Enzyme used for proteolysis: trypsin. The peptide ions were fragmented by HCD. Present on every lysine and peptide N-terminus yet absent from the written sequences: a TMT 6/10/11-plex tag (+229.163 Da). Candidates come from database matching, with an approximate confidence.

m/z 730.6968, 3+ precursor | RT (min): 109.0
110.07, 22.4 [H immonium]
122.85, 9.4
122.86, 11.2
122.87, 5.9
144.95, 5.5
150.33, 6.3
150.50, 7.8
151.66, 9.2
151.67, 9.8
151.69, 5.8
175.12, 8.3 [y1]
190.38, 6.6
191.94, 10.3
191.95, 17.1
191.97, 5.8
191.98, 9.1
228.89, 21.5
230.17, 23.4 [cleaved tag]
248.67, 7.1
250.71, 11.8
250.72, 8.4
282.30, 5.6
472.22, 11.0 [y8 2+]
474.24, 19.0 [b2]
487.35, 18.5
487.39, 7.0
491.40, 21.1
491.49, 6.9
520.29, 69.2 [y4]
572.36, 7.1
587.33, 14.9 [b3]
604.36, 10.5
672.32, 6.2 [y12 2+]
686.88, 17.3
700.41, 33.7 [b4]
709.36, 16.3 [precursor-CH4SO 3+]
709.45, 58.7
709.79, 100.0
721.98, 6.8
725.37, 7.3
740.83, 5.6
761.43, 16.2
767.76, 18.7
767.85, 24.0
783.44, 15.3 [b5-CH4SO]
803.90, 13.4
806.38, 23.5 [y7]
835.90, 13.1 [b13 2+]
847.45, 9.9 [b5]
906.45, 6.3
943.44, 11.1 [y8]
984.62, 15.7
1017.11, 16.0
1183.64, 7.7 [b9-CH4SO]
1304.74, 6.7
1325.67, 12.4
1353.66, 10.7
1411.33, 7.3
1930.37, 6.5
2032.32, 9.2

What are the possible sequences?
#1 EDLLM[Oxidation]ITADHGNDPTFR [99%]

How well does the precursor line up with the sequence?
Calculated m/z: 730.6948; error: +2.7 ppm.